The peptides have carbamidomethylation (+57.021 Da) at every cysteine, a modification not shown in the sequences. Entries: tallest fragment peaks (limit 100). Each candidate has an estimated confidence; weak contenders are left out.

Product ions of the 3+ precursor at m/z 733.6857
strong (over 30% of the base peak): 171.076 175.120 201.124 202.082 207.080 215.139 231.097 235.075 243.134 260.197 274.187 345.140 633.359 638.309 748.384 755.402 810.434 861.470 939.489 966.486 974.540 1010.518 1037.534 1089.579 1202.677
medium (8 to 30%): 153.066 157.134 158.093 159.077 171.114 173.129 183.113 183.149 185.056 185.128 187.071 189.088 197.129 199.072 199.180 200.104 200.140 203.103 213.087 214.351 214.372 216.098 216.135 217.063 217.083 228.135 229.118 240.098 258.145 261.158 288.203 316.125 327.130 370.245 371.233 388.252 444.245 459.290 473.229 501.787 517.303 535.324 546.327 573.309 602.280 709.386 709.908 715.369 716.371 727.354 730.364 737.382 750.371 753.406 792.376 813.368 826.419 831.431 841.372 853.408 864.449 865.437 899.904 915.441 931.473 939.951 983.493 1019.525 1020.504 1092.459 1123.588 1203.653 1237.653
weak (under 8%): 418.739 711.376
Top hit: M(+15.99)SSSEEDSKIDLLDSSAQLK
Probability correct: 99%
Precursor mass error: +4.2 ppm; Intensity explained: 38%; Backbone bonds with an ion: 14 of 19; Precursor neutral mass: 2198.035 Da; Stretches of unproven order: M1-S2, S4-E5, E6-D7, S8-K9, L19-K20
Peaks accounted for:
171.076 → b2-CH4SO
207.080 → a2
217.063 → b2-H2O
235.075 → b2
260.197 → y2
345.140 → b4-CH4SO
370.245 → y3-H2O
371.233 → y3-NH3
388.252 → y3
444.245 → int. DSKI
459.290 → y4
546.327 → y5
633.359 → y6
709.386 → y13(2+)
730.364 → y7-H2O
748.384 → y7
831.431 → y15(2+)
861.470 → y8
939.489 → y17(2+)
974.540 → y9
1089.579 → y10
1092.459 → b10-H2O
1202.677 → y11

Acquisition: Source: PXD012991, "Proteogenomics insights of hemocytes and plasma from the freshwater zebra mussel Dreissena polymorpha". This sample is of Dreissena polymorpha origin. For digestion, trypsin was used. Measured on Q Exactive.